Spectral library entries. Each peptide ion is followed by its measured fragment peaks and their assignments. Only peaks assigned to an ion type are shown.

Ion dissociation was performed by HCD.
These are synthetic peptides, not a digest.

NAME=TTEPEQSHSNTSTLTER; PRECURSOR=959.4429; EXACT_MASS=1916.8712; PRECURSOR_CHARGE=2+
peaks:
175.120	8 (y1)
185.092	10 (b2-H2O)
199.109	2 (int EP-CO)
203.103	4 (b2)
227.103	7 (int EP)
304.163	2 (y2)
314.135	7 (b3-H2O)
332.145	3 (b3)
355.161	12 (int PEQ)
388.187	2 (y3-NH3)
405.210	6 (y3)
442.193	3 (int PEQS)
518.293	3 (y4)
573.284	4 (y10++)
579.254	2 (int PEQSH)
616.799	2 (y11++)
619.344	2 (y5)
666.285	2 (int PEQSHS)
671.825	5 (y12-H2O++)
672.314	7 (y12-NH3++)
680.823	4 (y12++)
706.370	7 (y6)
736.339	2 (y13-H2O++)
745.350	3 (y13++)
773.334	2 (b7)
784.869	12 (y14-H2O++)
785.365	16 (y14-NH3++)
793.874	100 (y14++)
807.420	6 (y7)
849.391	16 (y15-H2O++)
858.393	6 (y15++)
892.382	2 (b8-H2O)
908.932	3 (y16++)
910.397	3 (b8)
921.461	11 (y8)
950.439	13 (p-H2O++)
997.426	2 (b9)
1008.494	31 (y9)
1127.544	2 (y10-H2O)
1145.553	21 (y10)
1214.589	2 (y11-H2O)
1232.584	25 (y11)
1343.612	3 (y12-NH3)
1360.634	7 (y12)
1489.702	2 (y13)
1569.707	2 (y14-NH3)
1586.741	9 (y14)
$$$$
Estimated confidence: 99%

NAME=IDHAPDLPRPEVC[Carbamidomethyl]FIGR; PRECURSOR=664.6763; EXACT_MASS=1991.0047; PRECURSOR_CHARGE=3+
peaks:
110.071	43 (Imm-H)
112.087	6 (Imm-R-NH3)
120.081	21 (Imm-F)
158.092	7 (y1-NH3)
171.113	6 (int IG)
175.119	30 (y1)
181.109	15 (int HA-CO)
201.124	10 (a2)
209.104	23 (int HA)
213.087	18 (int PD)
227.102	6 (int PE)
229.118	8 (b2)
253.093	22 (int DH)
284.125	8 (int APD)
324.129	9 (int DHA)
326.170	9 (int PDL)
348.165	16 (b3-H2O)
366.177	39 (b3)
437.216	6 (b4)
615.823	13 (y10++)
672.366	88 (y11++)
751.388	7 (y6)
778.406	100 (y13++)
813.925	46 (y14++)
882.452	10 (y15++)
977.488	23 (y8)
1213.618	8 (y10-NH3)
1214.617	10 (y10-NH3 isotope)
$$$$
Estimated confidence: 99%